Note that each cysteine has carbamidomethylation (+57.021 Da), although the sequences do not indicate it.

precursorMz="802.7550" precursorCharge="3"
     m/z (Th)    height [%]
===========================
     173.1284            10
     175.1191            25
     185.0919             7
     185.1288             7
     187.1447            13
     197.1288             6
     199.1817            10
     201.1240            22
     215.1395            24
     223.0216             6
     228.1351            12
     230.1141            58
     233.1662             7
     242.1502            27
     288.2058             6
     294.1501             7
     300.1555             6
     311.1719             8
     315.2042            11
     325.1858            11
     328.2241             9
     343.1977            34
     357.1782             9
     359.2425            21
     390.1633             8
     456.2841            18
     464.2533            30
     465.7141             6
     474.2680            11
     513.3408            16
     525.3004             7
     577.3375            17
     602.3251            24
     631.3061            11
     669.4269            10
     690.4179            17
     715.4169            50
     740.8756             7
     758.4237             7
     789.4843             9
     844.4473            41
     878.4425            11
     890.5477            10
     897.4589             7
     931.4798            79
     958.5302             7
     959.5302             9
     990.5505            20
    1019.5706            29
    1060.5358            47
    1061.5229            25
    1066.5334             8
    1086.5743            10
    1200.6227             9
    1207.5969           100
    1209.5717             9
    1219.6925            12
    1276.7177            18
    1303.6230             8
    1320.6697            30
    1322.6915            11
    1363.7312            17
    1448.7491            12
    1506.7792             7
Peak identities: y10 1207.60 | y8 931.48 | b3 230.11 | y6 715.42 | y9 1060.54 | y7 844.45 | b4 343.20 | y11 1320.67 | internal QL 242.15 | y1 175.12 | y5 602.33 | internal LS 201.12 | y3 359.24 | b5 456.28 | y12 1448.75 | a4 315.20 | y4 474.27 | b4-H2O 325.19 | internal LS-CO 173.13 | b11 1086.57 | internal LQD 357.18 | internal SSSQ 390.16 | b10 958.53 | b6-H2O 525.30 | internal AL 185.13 | y2 288.21 | internal DAI 300.16
Proposed peptides: {"SAALLSSSQLQLFESELQDAIR": 0.99}
Mods: none | Calculated mass: 2405.2438 Da | Error: -0.3 ppm | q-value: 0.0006 | Organism: Danio rerio | Residues the ladder does not order: S1-A3, S6-L10

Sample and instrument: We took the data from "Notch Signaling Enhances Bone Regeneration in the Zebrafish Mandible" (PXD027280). Species: Danio rerio. The study asks how Notch signaling affects bone regeneration after mandibular injury in zebrafish, using pharmacological Notch inhibition and conditional transgenic Notch stimulation. Proteomics of the regenerating mandible tissue was used to examine how Notch shapes the metabolic landscape of the callus. Sample conditions: material: regenerating mandible tissue. The peptides come from proteins digested with trypsin. For these measurements the instrument was Q Exactive HF. Fragment m/z values are singly charged equivalents where a charge could be assigned, and as recorded otherwise.